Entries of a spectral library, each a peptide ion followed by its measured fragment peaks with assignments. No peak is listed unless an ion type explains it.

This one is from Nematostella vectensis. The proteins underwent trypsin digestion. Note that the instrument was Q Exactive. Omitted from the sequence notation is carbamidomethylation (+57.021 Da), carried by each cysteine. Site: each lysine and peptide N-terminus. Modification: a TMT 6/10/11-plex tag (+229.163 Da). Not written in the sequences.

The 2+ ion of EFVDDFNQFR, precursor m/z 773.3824
101.071 153 Q immonium
112.087 96 R-NH3 immonium
120.081 685 F immonium
158.092 200 y1-NH3
175.119 673 y1
230.170 815 cleaved tag
231.061 39 int DD
243.109 63 int NQ
262.118 65 int FN
305.160 147 y2-NH3
322.186 111 y2
331.217 315 a1
359.212 645 b1
390.176 60 int FNQ
433.219 50 y3-NH3
450.244 49 y3
478.285 132 a2
506.280 364 b2
547.262 88 y4-NH3
564.287 66 y4
577.354 58 a3
605.348 239 b3
694.329 51 y5-NH3
711.355 999 y5
720.374 462 b4
826.382 646 y6
835.401 953 b5
941.410 189 y7
954.474 62 a6
982.470 219 b6
1040.477 134 y8
1068.518 42 a7
1096.513 219 b7
1187.546 334 y9
1224.571 108 b8
Assignment confidence: near certain

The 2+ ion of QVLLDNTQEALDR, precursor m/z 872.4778
112.087 73 R-NH3 immonium
158.092 98 y1-NH3
175.119 999 y1
230.170 957 cleaved tag
273.119 71 y2-NH3
330.233 208 a1
358.228 704 b1
429.303 96 a2
457.296 421 b2
474.266 213 y4
570.380 345 b3
683.463 195 b4
798.490 359 b5
912.534 94 b6
946.456 408 y8
995.569 72 b7-H2O
1061.485 179 y9
1174.567 188 y10
1270.682 71 b9
1287.652 266 y11
1386.719 267 y12
1569.823 97 b12
Assignment confidence: near certain

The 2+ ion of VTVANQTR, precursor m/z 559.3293
101.071 91 Q immonium
112.087 68 R-NH3 immonium
158.092 161 y1-NH3
175.118 469 y1
186.087 56 int AN
230.169 999 cleaved tag
243.108 53 int NQ
259.139 115 y2-NH3
276.165 55 y2
301.242 281 a1
329.237 290 b1
387.196 37 y3-NH3
404.224 34 y3
412.274 30 b2-H2O
430.285 202 b2
501.240 62 y4-NH3
501.357 60 a3
511.342 42 b3-H2O
529.352 334 b3
572.276 31 y5-NH3
589.303 94 y5
600.389 346 b4
686.436 35 a5
688.371 98 y6
714.432 240 b5
789.417 510 y7
814.493 35 a6
842.490 131 b6
Assignment confidence: near certain

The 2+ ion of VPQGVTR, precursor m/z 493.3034
112.087 45 R-NH3 immonium
158.092 61 y1-NH3
175.118 275 y1
198.123 13 int PQ-CO
226.118 70 int PQ
230.169 999 cleaved tag
258.144 13 int GVT
259.139 87 y2-NH3
276.165 20 y2
283.139 54 int PQG
301.242 336 a1
320.673 10 y6-NH3^2
329.186 31 y6^2
329.237 370 b1
382.207 68 int PQGV
415.229 15 y4-NH3
432.254 34 y4
483.255 15 int PQGVT
526.352 10 a3
543.286 11 y5-NH3
554.348 44 b3
560.313 25 y5
611.368 162 b4
639.354 32 y6-H2O
640.338 74 y6-NH3
657.365 620 y6
682.441 54 a5
710.437 78 b5
811.484 15 b6
Assignment confidence: near certain

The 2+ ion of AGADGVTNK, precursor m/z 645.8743
230.169 999 cleaved tag
273.211 142 a1
301.206 222 b1
330.232 18 a2
358.227 99 b2
376.274 240 y1
401.269 87 a3
429.264 111 b3
472.306 30 y2-H2O
473.290 30 y2-NH3
490.316 151 y2
591.364 268 y3
601.312 128 b5
672.384 127 a6
690.432 43 y4
700.380 181 b6
747.452 571 y5
783.417 21 b7-H2O
801.426 79 b7
844.468 20 y6-H2O
862.478 112 y6
887.475 17 a8
897.465 17 b8-H2O
915.468 85 b8
973.510 23 y8-NH3
990.538 195 y8
Assignment confidence: near certain